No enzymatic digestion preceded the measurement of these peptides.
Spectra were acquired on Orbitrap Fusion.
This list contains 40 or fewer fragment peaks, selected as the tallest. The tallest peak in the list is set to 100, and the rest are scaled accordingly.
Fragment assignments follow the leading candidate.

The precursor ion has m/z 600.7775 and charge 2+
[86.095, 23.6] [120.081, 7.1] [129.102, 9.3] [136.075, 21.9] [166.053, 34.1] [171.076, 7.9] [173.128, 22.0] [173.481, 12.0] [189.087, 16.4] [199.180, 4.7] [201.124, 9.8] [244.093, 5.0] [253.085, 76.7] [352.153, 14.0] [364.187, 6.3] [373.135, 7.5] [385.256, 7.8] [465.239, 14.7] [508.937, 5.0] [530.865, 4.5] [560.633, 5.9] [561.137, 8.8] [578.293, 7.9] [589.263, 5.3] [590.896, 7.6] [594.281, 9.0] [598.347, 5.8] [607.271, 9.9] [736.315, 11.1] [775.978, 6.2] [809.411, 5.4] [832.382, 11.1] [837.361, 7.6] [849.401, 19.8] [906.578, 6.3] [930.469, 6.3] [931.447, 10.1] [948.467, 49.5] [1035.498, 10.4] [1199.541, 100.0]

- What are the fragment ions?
  imm. L/I (86.095); imm. Y (136.075); y(1) (166.053); a(2) (173.128); y(2)-CH4SO (189.087); b(2) (201.124); int NE (244.093); y(2) (253.085); y(3) (352.153); b(3) (364.187); int NEE (373.135); y(4) (465.239); b(5)-H2O (589.263); y(5) (594.281); b(5) (607.271); b(6) (736.315); b(7)-NH3 (832.382); y(7) (837.361); b(7) (849.401); b(8)-NH3 (931.447); b(8) (948.467); b(9) (1035.498)

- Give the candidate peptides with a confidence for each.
  SLYNEELVSM[+15.9949] (0.99)

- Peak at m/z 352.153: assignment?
  m/z 352.153 is labelled y(3), which refers to the last 3 residues (VSM), charge 1+.